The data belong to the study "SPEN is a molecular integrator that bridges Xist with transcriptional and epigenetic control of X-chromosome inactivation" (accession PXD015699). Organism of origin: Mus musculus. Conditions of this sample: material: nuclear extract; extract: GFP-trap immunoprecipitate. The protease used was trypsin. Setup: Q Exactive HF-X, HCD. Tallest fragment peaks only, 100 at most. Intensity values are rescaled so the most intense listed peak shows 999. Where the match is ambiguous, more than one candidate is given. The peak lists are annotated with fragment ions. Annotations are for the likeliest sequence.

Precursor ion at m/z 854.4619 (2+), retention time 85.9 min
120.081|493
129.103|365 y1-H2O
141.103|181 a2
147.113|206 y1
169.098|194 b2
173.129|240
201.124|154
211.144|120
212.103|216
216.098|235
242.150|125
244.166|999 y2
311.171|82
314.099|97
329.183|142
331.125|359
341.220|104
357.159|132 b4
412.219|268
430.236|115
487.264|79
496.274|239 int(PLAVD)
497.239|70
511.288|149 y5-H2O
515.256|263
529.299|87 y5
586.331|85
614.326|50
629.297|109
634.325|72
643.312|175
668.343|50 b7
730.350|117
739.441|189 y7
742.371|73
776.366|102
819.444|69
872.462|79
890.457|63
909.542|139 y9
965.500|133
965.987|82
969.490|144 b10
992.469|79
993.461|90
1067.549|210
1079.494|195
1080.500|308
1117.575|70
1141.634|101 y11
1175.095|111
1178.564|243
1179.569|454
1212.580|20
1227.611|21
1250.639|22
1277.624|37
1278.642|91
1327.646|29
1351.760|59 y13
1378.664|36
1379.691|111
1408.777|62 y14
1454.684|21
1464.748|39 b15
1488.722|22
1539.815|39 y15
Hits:
  APMGPLTMGLPLAVDPK 0.98
Molecular formula: C77H130N18O21S2; Intensity explained: 34%; Bonds covered: 10 of 16; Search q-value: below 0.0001; Protein match: Nuclear receptor corepressor 2 (Ncor2, Q9WU42); Location: 1149-1165; Species: Mus musculus; Measured neutral mass: 1706.909 Da; Order not fixed by the main ion series: A1-P2, P5-L6, G9-L10, P11-L12, A13-D15
Further peaks fit a co-eluting peptide: SIQTVVSCLFNPENR (2+), giving b2 = 201.124, b3 = 329.183, y4 = 515.256, y5 = 629.297, y6 = 776.366, y9 = 1079.494, y10 = 1178.564, y11 = 1277.624